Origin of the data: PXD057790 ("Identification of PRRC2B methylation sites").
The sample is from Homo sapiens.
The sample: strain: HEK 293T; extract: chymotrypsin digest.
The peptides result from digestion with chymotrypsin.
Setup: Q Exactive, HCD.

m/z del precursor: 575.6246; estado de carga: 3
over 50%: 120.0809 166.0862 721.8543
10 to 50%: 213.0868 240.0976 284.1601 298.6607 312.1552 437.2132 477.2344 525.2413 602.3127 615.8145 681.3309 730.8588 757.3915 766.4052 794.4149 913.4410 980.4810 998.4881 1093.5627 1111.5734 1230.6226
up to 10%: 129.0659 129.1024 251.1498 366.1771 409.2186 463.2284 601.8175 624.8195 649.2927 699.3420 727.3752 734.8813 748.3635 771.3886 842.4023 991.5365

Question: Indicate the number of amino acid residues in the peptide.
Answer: The peptide has 15 residues.

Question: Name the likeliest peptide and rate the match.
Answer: EQERVGLADLHPDVF
Match probability: 99%

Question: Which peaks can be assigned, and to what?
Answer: 120.0809 -> immonium F, 166.0862 -> y1, 213.0868 -> internal PD, 240.0976 -> b2-H2O, 251.1498 -> internal LH, 312.1552 -> internal PDV, 366.1771 -> internal DLH, 437.2132 -> internal ADLH, 463.2284 -> internal DLHP, 477.2344 -> y4, 525.2413 -> b4-H2O, 615.8145 -> b11-H2O²⁺, 624.8195 -> b11²⁺, 681.3309 -> b6-H2O, 699.3420 -> b6, 721.8543 -> b13-H2O²⁺, 727.3752 -> y6, 730.8588 -> b13²⁺, 771.3886 -> b14-H2O²⁺, 794.4149 -> b7-H2O, 842.4023 -> y7, 913.4410 -> y8, 980.4810 -> b9-H2O, 998.4881 -> b9, 1093.5627 -> b10-H2O, 1111.5734 -> b10, 1230.6226 -> b11-H2O

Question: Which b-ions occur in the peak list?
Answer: b6, b9, b10, b11 and b13.

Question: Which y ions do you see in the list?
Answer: y1, y4, y6, y7 and y8.

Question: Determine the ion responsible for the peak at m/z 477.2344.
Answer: Peak at m/z 477.2344, assigned y4: the last 4 residues (PDVF), charge 1+.

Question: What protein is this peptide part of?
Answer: Large ribosomal subunit protein uL4m (MRPL4, Q9BYD3), residues 73 to 87.